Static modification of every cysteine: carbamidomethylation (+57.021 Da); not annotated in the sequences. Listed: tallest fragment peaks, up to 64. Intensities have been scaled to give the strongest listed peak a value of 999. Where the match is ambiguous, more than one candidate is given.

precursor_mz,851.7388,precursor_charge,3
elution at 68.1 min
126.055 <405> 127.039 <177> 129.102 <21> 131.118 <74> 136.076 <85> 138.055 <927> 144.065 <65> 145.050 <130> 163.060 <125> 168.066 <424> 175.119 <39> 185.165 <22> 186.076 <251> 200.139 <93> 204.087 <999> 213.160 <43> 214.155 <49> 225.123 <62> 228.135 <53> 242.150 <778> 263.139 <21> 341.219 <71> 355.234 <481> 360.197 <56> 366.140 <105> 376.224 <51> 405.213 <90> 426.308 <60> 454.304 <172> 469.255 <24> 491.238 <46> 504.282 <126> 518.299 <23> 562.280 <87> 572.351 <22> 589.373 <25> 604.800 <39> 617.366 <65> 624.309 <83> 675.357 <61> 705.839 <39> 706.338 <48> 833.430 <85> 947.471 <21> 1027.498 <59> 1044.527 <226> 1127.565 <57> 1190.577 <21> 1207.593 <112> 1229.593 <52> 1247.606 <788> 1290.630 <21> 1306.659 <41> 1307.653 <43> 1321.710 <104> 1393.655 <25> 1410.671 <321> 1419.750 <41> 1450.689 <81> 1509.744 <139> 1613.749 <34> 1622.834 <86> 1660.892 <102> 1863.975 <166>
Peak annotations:
* 136.076 = Imm-Y
* 138.055 = HexNAc fragment
* 144.065 = HexNAc fragment
* 168.066 = HexNAc-2H2O
* 175.119 = y_1
* 185.165 = IV-CO internal
* 186.076 = HexNAc-H2O
* 204.087 = HexNAc
* 213.160 = IV internal
* 214.155 = a_2
* 225.123 = b_2-NH3
* 242.150 = b_2
* 263.139 = VY internal
* 341.219 = QIV internal
* 355.234 = b_3
* 360.197 = y_3
* 366.140 = HexHexNAc
* 376.224 = IVY internal
* 426.308 = a_4
* 454.304 = b_4
* 491.238 = y_4
* 504.282 = QIVY internal
* 562.280 = y_5
* 589.373 = a_5
* 617.366 = b_5
* 675.357 = y_6
* 833.430 = y_8
* 947.471 = y_9
* 1027.498 = y_10-NH3
* 1044.527 = y_10
* 1190.577 = y_11-NH3
* 1207.593 = y_11
* 1306.659 = y_12
* 1307.653 = y_12 iso1
* 1419.750 = y_13
* 1660.892 = Y0
* 1863.975 = Y1
Top hit: IQIVYPN[Glycan:HexNAc2Hex3]GTLAMNAR (0.90)
Elemental formula: C107H177N23O46S
Precursor mass error: +0.3 ppm
Matched intensity: 66%
Bond coverage: 11 of 14
Order taken from the database: I1-Q2, G8-T9, N13-A14

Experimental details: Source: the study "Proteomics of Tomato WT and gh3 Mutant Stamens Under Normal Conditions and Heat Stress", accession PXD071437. The sample is from Solanum lycopersicum. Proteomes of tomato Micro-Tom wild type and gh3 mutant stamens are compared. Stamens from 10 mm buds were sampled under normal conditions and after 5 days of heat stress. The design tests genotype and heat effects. Sample details: strain: Micro-Tom; material: stamens from 10 mm floral buds. Cleaved with trypsin. The mass spectrometer was Q Exactive.